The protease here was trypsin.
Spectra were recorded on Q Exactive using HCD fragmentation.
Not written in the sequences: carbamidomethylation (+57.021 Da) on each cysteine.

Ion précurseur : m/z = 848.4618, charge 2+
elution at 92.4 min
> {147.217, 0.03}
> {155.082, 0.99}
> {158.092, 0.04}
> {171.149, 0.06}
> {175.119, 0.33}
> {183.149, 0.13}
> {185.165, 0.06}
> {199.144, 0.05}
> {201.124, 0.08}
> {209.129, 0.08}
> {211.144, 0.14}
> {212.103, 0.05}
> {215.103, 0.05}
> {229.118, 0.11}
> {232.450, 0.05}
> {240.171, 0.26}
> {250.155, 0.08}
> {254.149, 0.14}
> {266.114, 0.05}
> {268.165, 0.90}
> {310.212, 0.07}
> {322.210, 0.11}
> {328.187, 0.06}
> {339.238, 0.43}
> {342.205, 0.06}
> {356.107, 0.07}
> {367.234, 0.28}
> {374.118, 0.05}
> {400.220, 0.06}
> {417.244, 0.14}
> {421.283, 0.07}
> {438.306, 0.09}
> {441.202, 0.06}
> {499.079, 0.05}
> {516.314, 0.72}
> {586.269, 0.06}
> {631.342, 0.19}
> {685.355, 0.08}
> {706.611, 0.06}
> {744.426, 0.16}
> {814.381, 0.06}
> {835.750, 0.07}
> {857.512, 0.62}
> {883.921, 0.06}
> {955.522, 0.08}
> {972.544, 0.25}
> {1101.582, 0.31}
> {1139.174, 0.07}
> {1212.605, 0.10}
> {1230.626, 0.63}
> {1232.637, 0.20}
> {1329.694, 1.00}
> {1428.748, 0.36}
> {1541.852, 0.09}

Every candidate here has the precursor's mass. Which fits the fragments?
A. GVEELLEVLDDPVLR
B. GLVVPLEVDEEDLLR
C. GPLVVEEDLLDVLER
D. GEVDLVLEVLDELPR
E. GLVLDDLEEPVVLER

Chosen: C (GPLVVEEDLLDVLER). b and y ion matches: 2 for A, 3 for B, 15 for C, 1 for D and 3 for E.

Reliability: 0.99
What each peak is:
155.08	b2+
158.09	y1-NH3+
171.15	int VV-CO
175.12	y1+
183.15	int PL-CO
199.14	int VV
201.12	int VE-CO
211.14	int PL
215.10	int DV
229.12	int VE
240.17	a3+
250.16	b3-H2O+
268.17	b3+
310.21	int PLV
328.19	int VVE
339.24	a4+
342.21	int DLL
356.11	int EED-H2O
367.23	b4+
374.12	int EED
400.22	y3-NH3+
417.24	y3+
516.31	y4+
631.34	y5+
744.43	y6+
857.51	y7+
955.52	y8-NH3+
972.54	y8+
1101.58	y9+
1212.61	y10-H2O+
1230.63	y10+
1329.69	y11+
1428.75	y12+
1541.85	y13+